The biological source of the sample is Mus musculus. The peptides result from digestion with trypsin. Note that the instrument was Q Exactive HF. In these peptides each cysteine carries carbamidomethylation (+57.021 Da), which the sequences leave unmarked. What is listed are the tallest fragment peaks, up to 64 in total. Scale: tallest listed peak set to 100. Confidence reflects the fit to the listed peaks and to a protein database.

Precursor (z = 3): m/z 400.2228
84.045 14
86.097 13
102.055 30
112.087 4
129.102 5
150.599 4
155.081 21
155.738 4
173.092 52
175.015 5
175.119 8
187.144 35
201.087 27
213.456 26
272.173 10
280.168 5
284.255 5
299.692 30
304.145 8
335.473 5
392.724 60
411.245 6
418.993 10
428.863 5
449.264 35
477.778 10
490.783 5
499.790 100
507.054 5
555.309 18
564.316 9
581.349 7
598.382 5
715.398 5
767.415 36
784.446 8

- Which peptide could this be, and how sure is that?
  * AETIGEK(ac)RPR, 0.99

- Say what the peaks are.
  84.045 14 imm. E-H2O
86.097 13 imm. L/I
102.055 30 imm. E
112.087 4 imm. R-NH3
129.102 5 none
150.599 4 none
155.081 21 none
155.738 4 none
173.092 52 a(2)
175.015 5 none
175.119 8 y(1)
187.144 35 none
201.087 27 b(2)
213.456 26 none
272.173 10 y(2)
280.168 5 none
284.255 5 none
299.692 30 y(4)²⁺
304.145 8 none
335.473 5 none
392.724 60 y(6)²⁺
411.245 6 y(3)-NH3
418.993 10 none
428.863 5 none
449.264 35 y(7)²⁺
477.778 10 none
490.783 5 y(8)-H2O²⁺
499.790 100 y(8)²⁺
507.054 5 none
555.309 18 y(9)-H2O²⁺
564.316 9 y(9)²⁺
581.349 7 y(4)-NH3
598.382 5 y(4)
715.398 5 none
767.415 36 y(6)-NH3
784.446 8 y(6)